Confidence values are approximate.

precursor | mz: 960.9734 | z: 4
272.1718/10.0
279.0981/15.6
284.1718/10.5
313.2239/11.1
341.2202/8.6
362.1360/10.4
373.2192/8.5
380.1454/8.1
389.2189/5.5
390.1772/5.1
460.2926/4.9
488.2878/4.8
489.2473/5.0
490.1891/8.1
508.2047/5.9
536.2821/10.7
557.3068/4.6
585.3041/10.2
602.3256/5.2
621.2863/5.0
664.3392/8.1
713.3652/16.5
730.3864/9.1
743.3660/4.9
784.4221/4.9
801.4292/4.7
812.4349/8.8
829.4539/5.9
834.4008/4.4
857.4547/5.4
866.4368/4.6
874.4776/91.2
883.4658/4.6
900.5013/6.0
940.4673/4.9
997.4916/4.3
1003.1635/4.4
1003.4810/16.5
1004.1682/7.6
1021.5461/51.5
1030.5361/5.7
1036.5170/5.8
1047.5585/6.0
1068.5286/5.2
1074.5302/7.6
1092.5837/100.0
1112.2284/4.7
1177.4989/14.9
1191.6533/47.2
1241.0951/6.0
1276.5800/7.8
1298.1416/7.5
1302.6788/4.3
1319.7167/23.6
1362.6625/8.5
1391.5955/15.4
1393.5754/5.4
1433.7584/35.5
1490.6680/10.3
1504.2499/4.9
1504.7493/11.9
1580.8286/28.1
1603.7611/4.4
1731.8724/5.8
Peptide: DYTQINVGNLELSANHNILQIVDVC(pam)MESEKDHK 0.90
Taxon: Homo sapiens; Neutral mass: 3839.864 Da
Marked peaks:
* 279.0981 = b2
* 284.1718 = y2
* 362.1360 = b3-H2O
* 380.1454 = b3
* 490.1891 = b4-H2O
* 508.2047 = b4
* 621.2863 = b5
* 743.3660 = y6
* 834.4008 = b7
* 1003.1635 = y26^3+
* 1036.5170 = y17^2+
* 1177.4989 = y9
* 1241.0951 = y21^2+
* 1276.5800 = y10
* 1391.5955 = y11
* 1490.6680 = y12
* 1504.2499 = y26^2+
* 1504.7493 = y26^2+ M+1
* 1603.7611 = y13

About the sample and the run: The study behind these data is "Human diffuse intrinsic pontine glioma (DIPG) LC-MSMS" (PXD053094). Sampled organism(s): Homo sapiens. The digesting enzyme was trypsin. Spectra were recorded on Q Exactive HF using HCD fragmentation.